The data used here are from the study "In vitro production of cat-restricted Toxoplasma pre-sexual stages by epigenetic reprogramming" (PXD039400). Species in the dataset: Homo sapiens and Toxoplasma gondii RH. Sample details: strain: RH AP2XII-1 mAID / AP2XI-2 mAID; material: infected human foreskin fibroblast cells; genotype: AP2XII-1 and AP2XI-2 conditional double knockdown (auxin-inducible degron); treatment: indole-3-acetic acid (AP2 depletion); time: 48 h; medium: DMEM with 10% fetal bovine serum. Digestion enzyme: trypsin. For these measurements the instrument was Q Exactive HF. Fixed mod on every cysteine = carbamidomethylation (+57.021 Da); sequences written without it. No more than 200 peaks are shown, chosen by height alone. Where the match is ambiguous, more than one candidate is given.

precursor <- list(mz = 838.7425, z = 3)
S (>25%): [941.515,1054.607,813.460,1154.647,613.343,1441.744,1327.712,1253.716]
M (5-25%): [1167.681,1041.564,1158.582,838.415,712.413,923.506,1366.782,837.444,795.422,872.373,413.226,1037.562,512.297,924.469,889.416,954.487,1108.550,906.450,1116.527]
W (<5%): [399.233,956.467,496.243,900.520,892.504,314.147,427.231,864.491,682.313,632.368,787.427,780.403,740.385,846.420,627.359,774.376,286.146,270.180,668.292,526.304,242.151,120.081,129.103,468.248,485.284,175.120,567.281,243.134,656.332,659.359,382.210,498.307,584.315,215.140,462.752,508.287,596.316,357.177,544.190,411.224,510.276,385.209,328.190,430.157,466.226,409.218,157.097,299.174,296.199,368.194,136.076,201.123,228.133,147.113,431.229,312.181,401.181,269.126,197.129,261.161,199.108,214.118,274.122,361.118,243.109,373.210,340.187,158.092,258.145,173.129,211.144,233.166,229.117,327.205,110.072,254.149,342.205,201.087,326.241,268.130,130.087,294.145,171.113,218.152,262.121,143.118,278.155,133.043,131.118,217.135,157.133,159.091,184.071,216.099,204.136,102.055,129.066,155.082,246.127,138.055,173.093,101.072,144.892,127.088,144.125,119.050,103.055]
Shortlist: {"GVLENAEDNMNCLLQTVTVTHR": "99%"}
Modifications: only the fixed ones; Precursor mass error: +2.2 ppm; Cleavages seen: 15 of 21; Species: Toxoplasma gondii; Order taken from the database: G1-V2, E4-A6, E7-M10
Peak assignments:
101.072: imm(Q)
102.055: imm(E)
110.072: imm(H)
129.103: a2
133.043: imm(C(cam))
157.097: b2
158.092: y1-NH3
173.093: int. AE-CO
173.129: int. TV-CO
175.120: y1
201.087: int. AE
201.123: int. TV
215.140: int. LE-CO
242.151: int. LQ
243.134: int. LE
246.127: int. CL-CO
270.180: b3
274.122: int. CL
312.181: y2
342.205: int. VLE
357.177: int. LEN
361.118: int. DNM
413.226: y3
430.157: int. NAED
462.752: y8-NH3²⁺
496.243: b5-NH3
512.297: y4
567.281: b6-NH3
584.315: b6
596.316: y5-NH3
613.343: y5
712.413: y6
813.460: y7
923.506: y8-H2O
941.515: y8
1037.562: y9-NH3
1054.607: y9
1167.681: y10
1327.712: y11
1441.744: y12